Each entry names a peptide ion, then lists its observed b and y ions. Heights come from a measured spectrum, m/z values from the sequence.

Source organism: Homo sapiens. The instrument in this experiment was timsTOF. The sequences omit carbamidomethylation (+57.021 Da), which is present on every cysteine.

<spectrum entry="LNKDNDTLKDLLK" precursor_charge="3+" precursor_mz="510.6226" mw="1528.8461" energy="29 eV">
<ms2>
<peak mz="729.487" intensity="999" assignment="y6"/>
<peak mz="651.867" intensity="916" assignment="y11²⁺"/>
<peak mz="415.771" intensity="838" assignment="y7²⁺"/>
<peak mz="471.256" intensity="721" assignment="b4"/>
<peak mz="530.306" intensity="705" assignment="y9²⁺"/>
<peak mz="587.819" intensity="649" assignment="y10²⁺"/>
<peak mz="708.888" intensity="627" assignment="y12²⁺"/>
<peak mz="635.836" intensity="616" assignment="b11²⁺"/>
<peak mz="373.281" intensity="560" assignment="y3"/>
<peak mz="585.299" intensity="555" assignment="b5"/>
<peak mz="521.780" intensity="522" assignment="b9²⁺"/>
<peak mz="1157.580" intensity="516" assignment="b10"/>
<peak mz="579.293" intensity="439" assignment="b10²⁺"/>
<peak mz="830.535" intensity="427" assignment="y7"/>
<peak mz="260.197" intensity="377" assignment="y2"/>
<peak mz="914.458" intensity="366" assignment="b8"/>
<peak mz="692.378" intensity="350" assignment="b12²⁺"/>
<peak mz="616.403" intensity="344" assignment="y5"/>
<peak mz="1174.631" intensity="344" assignment="y10"/>
<peak mz="488.308" intensity="333" assignment="y4"/>
<peak mz="700.326" intensity="289" assignment="b6"/>
<peak mz="1059.604" intensity="283" assignment="y9"/>
<peak mz="801.374" intensity="266" assignment="b7"/>
<peak mz="945.562" intensity="183" assignment="y8"/>
<peak mz="401.190" intensity="150" assignment="b7²⁺"/>
<peak mz="1270.664" intensity="117" assignment="b11"/>
</ms2>
</spectrum>

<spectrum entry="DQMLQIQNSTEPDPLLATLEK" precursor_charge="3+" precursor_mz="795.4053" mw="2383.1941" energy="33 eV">
<ms2>
<peak mz="616.276" intensity="999" assignment="b5"/>
<peak mz="548.816" intensity="764" assignment="y10²⁺"/>
<peak mz="244.093" intensity="449" assignment="b2"/>
<peak mz="442.776" intensity="400" assignment="y8²⁺"/>
<peak mz="884.545" intensity="367" assignment="y8"/>
<peak mz="663.861" intensity="349" assignment="y12²⁺"/>
<peak mz="561.324" intensity="329" assignment="y5"/>
<peak mz="488.217" intensity="303" assignment="b4"/>
<peak mz="1005.541" intensity="285" assignment="y18²⁺"/>
<peak mz="389.239" intensity="280" assignment="y3"/>
<peak mz="1096.625" intensity="270" assignment="y10"/>
<peak mz="828.428" intensity="255" assignment="y15²⁺"/>
<peak mz="1288.584" intensity="250" assignment="b11"/>
<peak mz="375.133" intensity="247" assignment="b3"/>
<peak mz="787.492" intensity="229" assignment="y7"/>
<peak mz="948.999" intensity="194" assignment="y17²⁺"/>
<peak mz="707.377" intensity="181" assignment="y13²⁺"/>
<peak mz="729.360" intensity="181" assignment="b6"/>
<peak mz="884.970" intensity="178" assignment="y16²⁺"/>
<peak mz="764.399" intensity="138" assignment="y14²⁺"/>
<peak mz="276.155" intensity="133" assignment="y2"/>
<peak mz="1058.494" intensity="133" assignment="b9"/>
<peak mz="999.572" intensity="130" assignment="y9"/>
<peak mz="1326.715" intensity="122" assignment="y12"/>
<peak mz="490.287" intensity="120" assignment="y4"/>
<peak mz="971.461" intensity="117" assignment="b8"/>
<peak mz="674.408" intensity="115" assignment="y6"/>
<peak mz="613.337" intensity="112" assignment="y11²⁺"/>
<peak mz="1159.541" intensity="107" assignment="b10"/>
<peak mz="1527.790" intensity="97" assignment="y14"/>
<peak mz="857.419" intensity="94" assignment="b7"/>
<peak mz="1413.747" intensity="89" assignment="y13"/>
<peak mz="1225.667" intensity="82" assignment="y11"/>
</ms2>
</spectrum>

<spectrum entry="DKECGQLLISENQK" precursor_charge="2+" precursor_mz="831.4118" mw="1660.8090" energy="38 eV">
<ms2>
<peak mz="831.367" intensity="999" assignment="b7"/>
<peak mz="605.289" intensity="505" assignment="y5"/>
<peak mz="533.202" intensity="460" assignment="b4"/>
<peak mz="718.373" intensity="434" assignment="y6"/>
<peak mz="1129.621" intensity="367" assignment="y10"/>
<peak mz="590.224" intensity="363" assignment="b5"/>
<peak mz="373.172" intensity="359" assignment="b3"/>
<peak mz="389.214" intensity="340" assignment="y3"/>
<peak mz="1289.652" intensity="337" assignment="y11"/>
<peak mz="944.451" intensity="296" assignment="b8"/>
<peak mz="1057.535" intensity="288" assignment="b9"/>
<peak mz="831.457" intensity="284" assignment="y7"/>
<peak mz="718.282" intensity="277" assignment="b6"/>
<peak mz="1072.600" intensity="262" assignment="y9"/>
<peak mz="944.541" intensity="232" assignment="y8"/>
<peak mz="1144.567" intensity="146" assignment="b10"/>
<peak mz="1418.694" intensity="146" assignment="y12"/>
<peak mz="518.257" intensity="138" assignment="y4"/>
<peak mz="1515.711" intensity="131" assignment="b13"/>
<peak mz="1273.609" intensity="116" assignment="b11"/>
</ms2>
</spectrum>